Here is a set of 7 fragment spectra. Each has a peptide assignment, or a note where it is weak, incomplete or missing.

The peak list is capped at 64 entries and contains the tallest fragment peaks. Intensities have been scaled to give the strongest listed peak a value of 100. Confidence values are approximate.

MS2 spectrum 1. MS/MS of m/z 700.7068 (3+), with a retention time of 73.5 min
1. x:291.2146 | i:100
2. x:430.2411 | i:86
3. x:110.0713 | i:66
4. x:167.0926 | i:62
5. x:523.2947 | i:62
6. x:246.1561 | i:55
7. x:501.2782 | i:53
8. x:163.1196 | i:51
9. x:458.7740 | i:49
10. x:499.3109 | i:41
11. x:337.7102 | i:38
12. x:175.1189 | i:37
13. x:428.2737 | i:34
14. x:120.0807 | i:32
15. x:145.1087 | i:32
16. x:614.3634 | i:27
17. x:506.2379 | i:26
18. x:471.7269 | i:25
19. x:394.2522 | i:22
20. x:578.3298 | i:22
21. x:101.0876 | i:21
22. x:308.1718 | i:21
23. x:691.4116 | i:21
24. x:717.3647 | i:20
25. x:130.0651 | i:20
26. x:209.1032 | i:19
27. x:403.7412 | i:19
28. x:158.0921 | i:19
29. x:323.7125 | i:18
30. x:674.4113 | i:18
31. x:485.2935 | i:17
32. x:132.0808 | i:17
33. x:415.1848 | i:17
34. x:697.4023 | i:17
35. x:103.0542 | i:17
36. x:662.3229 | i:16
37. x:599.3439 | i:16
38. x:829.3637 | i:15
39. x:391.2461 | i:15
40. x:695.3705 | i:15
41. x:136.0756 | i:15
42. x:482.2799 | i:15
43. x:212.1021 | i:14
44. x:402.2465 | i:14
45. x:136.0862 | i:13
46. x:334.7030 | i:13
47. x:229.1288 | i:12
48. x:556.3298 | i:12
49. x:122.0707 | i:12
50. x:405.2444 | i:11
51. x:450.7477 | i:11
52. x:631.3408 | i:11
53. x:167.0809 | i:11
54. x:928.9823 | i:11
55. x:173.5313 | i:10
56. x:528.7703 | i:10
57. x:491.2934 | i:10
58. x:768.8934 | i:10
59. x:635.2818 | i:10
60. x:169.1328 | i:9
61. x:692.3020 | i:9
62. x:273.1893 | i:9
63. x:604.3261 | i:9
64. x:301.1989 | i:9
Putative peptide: [iTRAQ4plex]-K[iTRAQ4plex]QELEEILH[Carbamidomethyl]EMEAR, low; else [iTRAQ4plex]-K[iTRAQ4plex]QELEEILHE[Carbamidomethyl]MEAR, very low
These differ only in where the modification sits.
Precursor neutral mass: 2099.099 Da
Labelled peaks, taking the likeliest candidate: {"175.1189": "y1", "246.1561": "y2", "506.2379": "y4", "635.2818": "y5", "829.3637": "y6", "415.1848": "y6^2", "471.7269": "y7^2", "273.1893": "b2^2", "674.4113": "b3", "337.7102": "b3^2", "394.2522": "b4^2", "458.7740": "b5^2", "523.2947": "b6^2", "158.0921": "y1-NH3", "229.1288": "y2-NH3", "110.0713": "imm. H", "145.1087": "cleaved tag"}

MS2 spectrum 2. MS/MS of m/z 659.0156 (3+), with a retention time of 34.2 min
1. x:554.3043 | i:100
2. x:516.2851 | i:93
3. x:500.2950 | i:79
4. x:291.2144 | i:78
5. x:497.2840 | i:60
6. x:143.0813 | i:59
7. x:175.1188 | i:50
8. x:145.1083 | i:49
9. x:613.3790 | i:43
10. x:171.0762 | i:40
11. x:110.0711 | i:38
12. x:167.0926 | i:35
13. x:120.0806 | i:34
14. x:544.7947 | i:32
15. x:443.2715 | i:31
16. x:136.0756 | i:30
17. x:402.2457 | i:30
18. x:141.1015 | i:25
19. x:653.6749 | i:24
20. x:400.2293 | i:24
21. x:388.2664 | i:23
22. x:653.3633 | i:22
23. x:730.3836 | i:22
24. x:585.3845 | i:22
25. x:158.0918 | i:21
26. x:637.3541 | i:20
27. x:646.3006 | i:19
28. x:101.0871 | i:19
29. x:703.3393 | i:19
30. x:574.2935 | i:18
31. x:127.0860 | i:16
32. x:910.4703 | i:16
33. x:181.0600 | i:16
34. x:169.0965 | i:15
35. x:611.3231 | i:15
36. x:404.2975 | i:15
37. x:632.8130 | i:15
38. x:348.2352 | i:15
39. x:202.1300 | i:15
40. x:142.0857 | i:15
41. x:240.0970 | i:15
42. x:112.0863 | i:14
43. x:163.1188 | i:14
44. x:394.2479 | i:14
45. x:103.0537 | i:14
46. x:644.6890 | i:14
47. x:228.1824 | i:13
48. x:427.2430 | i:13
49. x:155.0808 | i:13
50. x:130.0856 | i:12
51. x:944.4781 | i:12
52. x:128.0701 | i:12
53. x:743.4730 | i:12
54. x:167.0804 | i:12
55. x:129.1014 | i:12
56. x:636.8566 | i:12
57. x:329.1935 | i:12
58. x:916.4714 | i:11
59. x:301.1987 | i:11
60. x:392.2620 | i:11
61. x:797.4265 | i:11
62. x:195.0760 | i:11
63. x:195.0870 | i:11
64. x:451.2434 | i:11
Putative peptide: [iTRAQ4plex]-LQEK[iTRAQ4plex]EDLQELND[Carbamidomethyl]R, very low
Precursor neutral mass: 1974.025 Da
Labelled peaks: {"175.1188": "y1", "574.2935": "y4", "703.3393": "y5", "944.4781": "y7", "394.2479": "b4^2", "516.2851": "b6^2", "636.8566": "b8^2", "158.0918": "y1-NH3", "497.2840": "b3-H2O", "112.0863": "imm. R-NH3", "145.1083": "cleaved tag"}

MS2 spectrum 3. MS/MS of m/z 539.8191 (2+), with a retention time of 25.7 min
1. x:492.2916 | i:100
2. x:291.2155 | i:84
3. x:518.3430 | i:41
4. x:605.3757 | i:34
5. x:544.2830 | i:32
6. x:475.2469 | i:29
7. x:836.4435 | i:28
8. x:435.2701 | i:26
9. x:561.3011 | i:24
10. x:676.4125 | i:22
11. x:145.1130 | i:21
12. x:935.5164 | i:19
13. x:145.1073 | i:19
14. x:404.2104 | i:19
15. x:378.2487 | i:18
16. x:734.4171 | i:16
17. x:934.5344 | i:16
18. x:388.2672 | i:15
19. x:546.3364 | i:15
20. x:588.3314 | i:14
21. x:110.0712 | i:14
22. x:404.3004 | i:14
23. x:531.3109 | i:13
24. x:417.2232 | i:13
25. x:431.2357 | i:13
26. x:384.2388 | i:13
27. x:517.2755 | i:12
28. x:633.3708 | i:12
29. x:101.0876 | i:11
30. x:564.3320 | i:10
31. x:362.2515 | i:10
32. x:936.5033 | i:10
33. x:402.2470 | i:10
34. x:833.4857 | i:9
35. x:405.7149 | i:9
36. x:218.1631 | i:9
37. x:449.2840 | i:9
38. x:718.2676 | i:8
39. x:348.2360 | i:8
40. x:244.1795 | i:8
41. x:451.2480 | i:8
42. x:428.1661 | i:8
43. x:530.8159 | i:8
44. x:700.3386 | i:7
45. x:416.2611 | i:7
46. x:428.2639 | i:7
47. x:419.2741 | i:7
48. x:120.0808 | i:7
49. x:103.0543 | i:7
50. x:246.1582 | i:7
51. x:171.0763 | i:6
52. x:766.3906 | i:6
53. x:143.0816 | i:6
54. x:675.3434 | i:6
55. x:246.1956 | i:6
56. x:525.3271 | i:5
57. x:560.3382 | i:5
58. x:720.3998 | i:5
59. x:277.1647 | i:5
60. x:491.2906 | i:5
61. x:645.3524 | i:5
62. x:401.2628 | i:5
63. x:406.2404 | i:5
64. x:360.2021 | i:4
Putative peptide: [iTRAQ4plex]-TVTN[Deamidated]NLK[iTRAQ4plex], moderate; else [iTRAQ4plex]-TLSDVQK[iTRAQ4plex], very low
Another sequence also explains some of the peaks.
Precursor neutral mass: 1077.624 Da
Labelled peaks, taking the likeliest candidate: {"291.2155": "y1", "404.3004": "y2", "518.3430": "y3", "633.3708": "y4", "734.4171": "y5", "833.4857": "y6", "246.1582": "b1", "561.3011": "b4", "675.3434": "b5", "428.2639": "b3-H2O", "218.1631": "a1", "530.8159": "precursor-H2O^2", "531.3109": "precursor-NH3^2"}

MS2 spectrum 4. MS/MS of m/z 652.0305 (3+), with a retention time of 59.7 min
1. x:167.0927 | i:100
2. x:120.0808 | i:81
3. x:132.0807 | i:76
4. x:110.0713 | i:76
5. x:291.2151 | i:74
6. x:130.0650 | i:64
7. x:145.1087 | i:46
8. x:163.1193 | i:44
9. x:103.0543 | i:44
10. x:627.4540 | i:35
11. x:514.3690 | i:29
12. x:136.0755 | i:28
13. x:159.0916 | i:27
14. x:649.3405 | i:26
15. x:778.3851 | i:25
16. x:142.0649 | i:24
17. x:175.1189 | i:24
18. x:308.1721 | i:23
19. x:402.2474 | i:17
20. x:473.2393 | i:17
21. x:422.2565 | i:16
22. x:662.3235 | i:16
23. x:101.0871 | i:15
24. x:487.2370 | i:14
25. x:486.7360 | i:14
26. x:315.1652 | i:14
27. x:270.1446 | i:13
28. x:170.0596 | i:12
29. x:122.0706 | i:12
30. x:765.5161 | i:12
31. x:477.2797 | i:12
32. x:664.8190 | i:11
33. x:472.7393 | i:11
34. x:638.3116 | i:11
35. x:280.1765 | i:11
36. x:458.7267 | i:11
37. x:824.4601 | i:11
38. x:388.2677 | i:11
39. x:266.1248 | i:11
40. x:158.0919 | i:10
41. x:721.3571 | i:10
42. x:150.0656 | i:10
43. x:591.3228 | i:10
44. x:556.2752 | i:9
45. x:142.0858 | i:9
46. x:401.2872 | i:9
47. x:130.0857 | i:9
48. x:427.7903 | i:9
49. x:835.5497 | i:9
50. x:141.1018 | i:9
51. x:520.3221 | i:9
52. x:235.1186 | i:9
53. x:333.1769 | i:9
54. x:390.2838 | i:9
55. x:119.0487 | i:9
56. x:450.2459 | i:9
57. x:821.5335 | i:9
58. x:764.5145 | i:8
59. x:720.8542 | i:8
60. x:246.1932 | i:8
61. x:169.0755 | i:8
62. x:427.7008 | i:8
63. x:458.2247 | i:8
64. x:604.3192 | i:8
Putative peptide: [iTRAQ4plex]-YVGGQEH[Carbamidomethyl]FAHLLILR, low; else [iTRAQ4plex]-YVGGQEHFAH[Carbamidomethyl]LLILR, very low
These differ only in where the modification sits.
Precursor neutral mass: 1953.070 Da
Labelled peaks, taking the likeliest candidate: {"175.1189": "y1", "401.2872": "y3", "514.3690": "y4", "627.4540": "y5", "764.5145": "y6", "835.5497": "y7", "308.1721": "b1", "649.3405": "b5", "778.3851": "b6", "486.7360": "b7^2", "720.8542": "b11^2", "158.0919": "y1-NH3", "280.1765": "a1", "110.0713": "imm. H", "120.0808": "imm. F", "136.0755": "imm. Y", "145.1087": "cleaved tag", "487.2370": "b7^2 iso1", "721.3571": "b11^2 iso1"}

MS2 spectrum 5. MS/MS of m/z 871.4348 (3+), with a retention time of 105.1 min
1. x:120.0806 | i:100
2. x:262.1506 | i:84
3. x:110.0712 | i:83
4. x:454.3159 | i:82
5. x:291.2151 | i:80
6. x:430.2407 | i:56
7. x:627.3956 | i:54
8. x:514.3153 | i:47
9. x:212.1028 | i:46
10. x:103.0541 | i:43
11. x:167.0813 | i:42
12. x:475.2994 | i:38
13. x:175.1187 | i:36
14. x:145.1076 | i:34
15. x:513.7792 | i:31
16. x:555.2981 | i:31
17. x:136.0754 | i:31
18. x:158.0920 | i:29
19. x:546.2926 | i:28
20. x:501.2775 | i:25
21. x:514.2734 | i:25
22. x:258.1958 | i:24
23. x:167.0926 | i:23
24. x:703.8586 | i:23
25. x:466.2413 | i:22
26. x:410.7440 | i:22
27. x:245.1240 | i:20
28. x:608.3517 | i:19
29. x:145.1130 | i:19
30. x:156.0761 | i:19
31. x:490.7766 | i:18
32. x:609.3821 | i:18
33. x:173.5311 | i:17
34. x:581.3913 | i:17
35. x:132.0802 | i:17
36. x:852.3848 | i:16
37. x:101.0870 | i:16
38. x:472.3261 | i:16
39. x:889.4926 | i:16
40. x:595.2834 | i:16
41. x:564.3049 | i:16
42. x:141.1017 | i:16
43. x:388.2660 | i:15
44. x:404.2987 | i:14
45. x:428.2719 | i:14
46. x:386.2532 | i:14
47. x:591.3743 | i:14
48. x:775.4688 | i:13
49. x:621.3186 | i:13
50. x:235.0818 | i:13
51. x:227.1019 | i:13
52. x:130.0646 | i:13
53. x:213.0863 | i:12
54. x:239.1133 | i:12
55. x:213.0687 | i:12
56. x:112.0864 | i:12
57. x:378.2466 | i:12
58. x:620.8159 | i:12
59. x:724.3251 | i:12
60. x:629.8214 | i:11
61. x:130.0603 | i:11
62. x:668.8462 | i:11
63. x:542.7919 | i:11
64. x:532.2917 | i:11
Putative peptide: [iTRAQ4plex]-LQQLFN[Deamidated]HTMFILEQEEYQR, very high
Elemental formula: C115[13C]3H178N29[15N]O35S | Bond coverage: 13 of 18 | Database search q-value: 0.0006 | Precursor neutral mass: 2611.283 Da
Labelled peaks: {"175.1187": "y1", "466.2413": "y3", "595.2834": "y4", "724.3251": "y5", "852.3848": "y6", "258.1958": "b1", "386.2532": "b2", "514.3153": "b3", "627.3956": "b4", "889.4926": "b6", "513.7792": "b7^2", "564.3049": "b8^2", "629.8214": "b9^2", "158.0920": "y1-NH3", "609.3821": "b4-H2O", "555.2981": "b8-H2O^2", "620.8159": "b9-H2O^2", "110.0712": "imm. H", "112.0864": "imm. R-NH3", "120.0806": "imm. F", "136.0754": "imm. Y", "621.3186": "b9-H2O^2 iso1"}

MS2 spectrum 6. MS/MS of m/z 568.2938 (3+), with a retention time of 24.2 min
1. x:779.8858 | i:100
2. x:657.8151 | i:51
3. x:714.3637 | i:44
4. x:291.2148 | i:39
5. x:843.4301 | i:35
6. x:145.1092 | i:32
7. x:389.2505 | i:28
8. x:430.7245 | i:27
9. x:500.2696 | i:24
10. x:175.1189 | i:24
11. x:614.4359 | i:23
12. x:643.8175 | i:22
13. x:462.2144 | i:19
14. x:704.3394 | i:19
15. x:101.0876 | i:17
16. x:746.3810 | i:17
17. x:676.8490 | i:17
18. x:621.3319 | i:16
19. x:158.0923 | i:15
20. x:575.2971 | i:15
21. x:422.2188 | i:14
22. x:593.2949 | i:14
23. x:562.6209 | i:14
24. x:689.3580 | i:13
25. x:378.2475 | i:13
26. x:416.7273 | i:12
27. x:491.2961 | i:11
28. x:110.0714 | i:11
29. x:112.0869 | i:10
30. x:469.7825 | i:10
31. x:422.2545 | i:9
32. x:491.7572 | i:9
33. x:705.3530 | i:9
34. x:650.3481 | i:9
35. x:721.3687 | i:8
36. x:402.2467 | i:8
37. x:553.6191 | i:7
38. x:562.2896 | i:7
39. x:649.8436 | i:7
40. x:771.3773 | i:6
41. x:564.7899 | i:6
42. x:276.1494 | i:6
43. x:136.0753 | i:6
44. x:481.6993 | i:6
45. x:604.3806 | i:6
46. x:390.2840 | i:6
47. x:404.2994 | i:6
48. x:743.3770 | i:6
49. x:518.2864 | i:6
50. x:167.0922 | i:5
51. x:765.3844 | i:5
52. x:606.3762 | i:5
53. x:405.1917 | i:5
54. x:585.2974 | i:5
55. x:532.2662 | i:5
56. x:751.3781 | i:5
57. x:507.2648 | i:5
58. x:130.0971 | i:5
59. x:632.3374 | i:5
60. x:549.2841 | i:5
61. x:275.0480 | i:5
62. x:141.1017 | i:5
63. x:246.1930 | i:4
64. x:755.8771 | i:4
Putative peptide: [iTRAQ4plex]-ME[Carbamidomethyl]LERPGGNEITR, moderate
Precursor neutral mass: 1701.860 Da
Labelled peaks: {"175.1189": "y1", "389.2505": "y3", "632.3374": "y5", "689.3580": "y6", "746.3810": "y7", "843.4301": "y8", "422.2188": "y8^2", "500.2696": "y9^2", "564.7899": "y10^2", "621.3319": "y11^2", "276.1494": "b1", "462.2144": "b2", "575.2971": "b3", "704.3394": "b4", "430.7245": "b5^2", "593.2949": "b9^2", "657.8151": "b10^2", "714.3637": "b11^2", "158.0923": "y1-NH3", "491.7572": "y9-NH3^2", "705.3530": "b11-H2O^2", "755.8771": "b12-H2O^2", "562.2896": "precursor-H2O^3", "562.6209": "precursor-NH3^3", "585.2974": "int. E[Carbamidomethyl]LER", "112.0869": "imm. R-NH3", "145.1092": "cleaved tag"}

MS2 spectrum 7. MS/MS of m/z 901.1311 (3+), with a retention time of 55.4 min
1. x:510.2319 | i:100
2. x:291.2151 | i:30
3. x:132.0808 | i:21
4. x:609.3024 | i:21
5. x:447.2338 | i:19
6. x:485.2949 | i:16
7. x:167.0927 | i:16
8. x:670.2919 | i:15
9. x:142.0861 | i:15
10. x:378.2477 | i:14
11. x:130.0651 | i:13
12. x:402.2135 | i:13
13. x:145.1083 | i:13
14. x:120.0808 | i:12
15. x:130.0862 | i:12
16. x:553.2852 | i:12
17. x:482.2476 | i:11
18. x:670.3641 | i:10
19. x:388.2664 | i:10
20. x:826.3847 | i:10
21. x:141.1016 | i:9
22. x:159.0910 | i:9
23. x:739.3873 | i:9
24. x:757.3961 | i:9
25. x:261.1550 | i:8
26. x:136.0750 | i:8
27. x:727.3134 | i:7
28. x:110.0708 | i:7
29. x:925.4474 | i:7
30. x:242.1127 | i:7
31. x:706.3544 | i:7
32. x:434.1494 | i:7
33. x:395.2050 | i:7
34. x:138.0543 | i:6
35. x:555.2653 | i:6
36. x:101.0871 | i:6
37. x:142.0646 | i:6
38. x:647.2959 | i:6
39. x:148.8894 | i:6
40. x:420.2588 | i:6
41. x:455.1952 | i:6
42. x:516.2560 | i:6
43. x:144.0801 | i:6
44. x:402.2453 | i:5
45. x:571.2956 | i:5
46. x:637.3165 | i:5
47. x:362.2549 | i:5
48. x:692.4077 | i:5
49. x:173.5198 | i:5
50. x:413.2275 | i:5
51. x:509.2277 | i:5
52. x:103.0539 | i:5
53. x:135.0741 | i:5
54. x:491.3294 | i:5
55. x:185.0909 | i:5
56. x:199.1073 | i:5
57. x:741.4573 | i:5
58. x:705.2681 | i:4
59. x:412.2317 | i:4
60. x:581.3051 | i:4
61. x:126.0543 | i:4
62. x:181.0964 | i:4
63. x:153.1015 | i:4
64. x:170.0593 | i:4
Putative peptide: [iTRAQ4plex]-GGPGSAVSPYPTFNPSSDVAALH[Carbamidomethyl]K[iTRAQ4plex], low
Precursor neutral mass: 2700.371 Da
Labelled peaks: {"291.2151": "y1", "485.2949": "y2", "413.2275": "b4", "571.2956": "b6", "670.3641": "b7", "757.3961": "b8", "482.2476": "b5-H2O", "553.2852": "b6-H2O", "739.3873": "b8-H2O", "242.1127": "int. PGS", "110.0708": "imm. H", "120.0808": "imm. F", "136.0750": "imm. Y", "145.1083": "cleaved tag"}

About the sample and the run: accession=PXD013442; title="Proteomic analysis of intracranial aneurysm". Organism of origin: Homo sapiens. The study examines the proteomic basis of intracranial aneurysm formation, rupture and subsequent cerebral vasospasm. Pooled brain vessel tissue and serum from three patient subgroups with intracranial aneurysm and a control group without cerebrovascular disorder were compared by iTRAQ labelling, with each run holding all four groups. Recorded for this sample: material: brain vessel tissue; groups in itraq mix: control and three intracranial aneurysm subgroups (pooled). Peptides were generated by digestion with trypsin. Measured on LTQ Orbitrap (HCD).